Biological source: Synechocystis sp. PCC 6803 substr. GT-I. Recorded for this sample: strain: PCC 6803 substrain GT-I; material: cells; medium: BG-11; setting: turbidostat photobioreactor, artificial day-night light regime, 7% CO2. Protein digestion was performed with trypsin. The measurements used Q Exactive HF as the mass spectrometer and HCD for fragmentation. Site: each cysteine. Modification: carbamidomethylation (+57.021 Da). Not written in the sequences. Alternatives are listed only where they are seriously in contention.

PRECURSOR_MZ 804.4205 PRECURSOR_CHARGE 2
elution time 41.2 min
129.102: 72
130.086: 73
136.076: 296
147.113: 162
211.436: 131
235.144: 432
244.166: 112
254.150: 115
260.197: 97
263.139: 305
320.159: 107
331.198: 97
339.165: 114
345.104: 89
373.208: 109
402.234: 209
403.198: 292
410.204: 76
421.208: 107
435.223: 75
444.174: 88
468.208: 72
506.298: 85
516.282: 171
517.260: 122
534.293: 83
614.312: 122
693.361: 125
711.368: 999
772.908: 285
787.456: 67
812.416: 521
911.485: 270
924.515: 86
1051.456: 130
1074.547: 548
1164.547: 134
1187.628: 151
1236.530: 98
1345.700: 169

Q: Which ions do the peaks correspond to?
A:
* 129.102 = y1-H2O
* 130.086 = y1-NH3
* 136.076 = immonium Y
* 147.113 = y1
* 235.144 = a2
* 244.166 = y2
* 263.139 = b2
* 320.159 = b3
* 331.198 = y3
* 402.234 = y4
* 403.198 = b4-H2O
* 421.208 = b4
* 435.223 = internal GTIY
* 468.208 = internal PPN[+0.9840]AS
* 506.298 = a5
* 516.282 = b5-H2O
* 517.260 = y5
* 534.293 = b5
* 614.312 = y6
* 693.361 = y7-H2O
* 711.368 = y7
* 812.416 = y8
* 911.485 = y9
* 1074.547 = y10
* 1187.628 = y11
* 1345.700 = y13

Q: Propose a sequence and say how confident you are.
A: YVGTIYVTPPN[+0.9840]ASPK
Match probability: 99%

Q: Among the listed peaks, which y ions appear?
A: y1, y2, y3, y4, y5, y6, y7, y8, y9, y10, y11 and y13.

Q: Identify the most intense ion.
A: For m/z 711.368, the assignment is y7: the last 7 residues (PPNASPK), charge 1+.

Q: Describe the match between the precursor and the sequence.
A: Since the calculated m/z is 804.4194, the error works out to +1.4 ppm.